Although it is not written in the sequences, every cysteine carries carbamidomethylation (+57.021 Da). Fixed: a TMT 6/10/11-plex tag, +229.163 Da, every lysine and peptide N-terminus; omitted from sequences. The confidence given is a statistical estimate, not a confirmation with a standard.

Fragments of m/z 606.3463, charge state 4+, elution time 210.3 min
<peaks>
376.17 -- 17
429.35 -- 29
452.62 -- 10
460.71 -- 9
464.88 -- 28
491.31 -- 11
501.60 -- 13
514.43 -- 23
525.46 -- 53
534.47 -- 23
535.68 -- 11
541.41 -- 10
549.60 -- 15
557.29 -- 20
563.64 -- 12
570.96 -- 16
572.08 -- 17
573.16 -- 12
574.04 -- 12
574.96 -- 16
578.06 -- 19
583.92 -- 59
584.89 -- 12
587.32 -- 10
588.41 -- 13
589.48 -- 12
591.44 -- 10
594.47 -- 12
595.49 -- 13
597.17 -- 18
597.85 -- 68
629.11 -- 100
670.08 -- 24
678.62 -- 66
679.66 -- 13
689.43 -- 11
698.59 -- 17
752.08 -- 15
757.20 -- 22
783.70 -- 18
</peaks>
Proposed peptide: TILFDTFVNDVAPVEKR
Estimated confidence: 0.99
Precursor error: -4.6 ppm
Share of listed intensity explained: 38%
Cleavages seen: 7 of 16
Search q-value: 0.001
Observed mass: 2421.356 Da
Assignments: y2-H2O or y7^2 (514.43), b3 (557.29), y8^2 (572.08), b8^2 (583.92), y9^2 (629.11), y10^2 (678.62), b10^2 (698.59), y11^2 (752.08), b12^2 (783.70)

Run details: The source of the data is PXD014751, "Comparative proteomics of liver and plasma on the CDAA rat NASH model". organism=Rattus norvegicus. The proteins were cleaved with trypsin. Acquired on Orbitrap Fusion Lumos with CID. Fragment tolerance: 0.5 m/z.